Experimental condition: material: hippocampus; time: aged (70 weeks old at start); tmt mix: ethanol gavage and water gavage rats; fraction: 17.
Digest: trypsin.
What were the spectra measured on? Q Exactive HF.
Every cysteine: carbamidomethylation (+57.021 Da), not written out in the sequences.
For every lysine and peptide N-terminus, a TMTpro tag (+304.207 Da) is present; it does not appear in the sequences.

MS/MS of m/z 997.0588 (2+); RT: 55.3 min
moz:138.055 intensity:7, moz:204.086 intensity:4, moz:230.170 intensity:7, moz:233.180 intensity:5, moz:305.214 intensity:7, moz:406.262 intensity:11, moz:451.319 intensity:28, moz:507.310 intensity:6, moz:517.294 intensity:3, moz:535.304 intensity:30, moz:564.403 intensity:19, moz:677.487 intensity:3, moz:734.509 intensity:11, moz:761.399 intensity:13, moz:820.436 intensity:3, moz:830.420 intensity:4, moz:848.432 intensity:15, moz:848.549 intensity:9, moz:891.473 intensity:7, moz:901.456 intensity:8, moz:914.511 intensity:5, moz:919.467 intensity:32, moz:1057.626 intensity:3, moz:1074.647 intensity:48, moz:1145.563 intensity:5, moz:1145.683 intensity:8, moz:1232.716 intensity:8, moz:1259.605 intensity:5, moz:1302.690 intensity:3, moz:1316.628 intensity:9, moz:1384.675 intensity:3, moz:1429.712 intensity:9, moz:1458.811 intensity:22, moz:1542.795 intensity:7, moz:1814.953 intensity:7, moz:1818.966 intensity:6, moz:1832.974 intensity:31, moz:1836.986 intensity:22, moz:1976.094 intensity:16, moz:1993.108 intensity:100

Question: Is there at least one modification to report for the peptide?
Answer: No modifications to list.

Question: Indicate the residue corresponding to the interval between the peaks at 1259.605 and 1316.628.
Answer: Gap of 57.023 observed, consistent with residue mass 57.021 for glycine (G).

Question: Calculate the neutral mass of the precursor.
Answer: Result 1992.103 Da; calc: (m/z − 1.00728) × 2.

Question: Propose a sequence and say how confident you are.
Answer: TEPESAPENGILK, 0.99

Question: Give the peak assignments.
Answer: 451.319 y1, 564.403 y2, 677.487 y3, 734.509 y4, 848.549 y5, 1074.647 y7, 1145.683 y8, 1232.716 y9, 1458.811 y11, 406.262 b1, 535.304 b2, 761.399 b4, 848.432 b5, 919.467 b6, 1145.563 b8, 1259.605 b9, 1316.628 b10, 1429.712 b11, 1542.795 b12, 1057.626 y7-NH3, 517.294 b2-H2O, 830.420 b5-H2O, 901.456 b6-H2O, 507.310 a2, 820.436 a5, 891.473 a6, 1993.108 precursor, 305.214 whole tag

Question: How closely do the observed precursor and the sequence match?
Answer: Since the calculated m/z is 997.0585, the error works out to +0.3 ppm.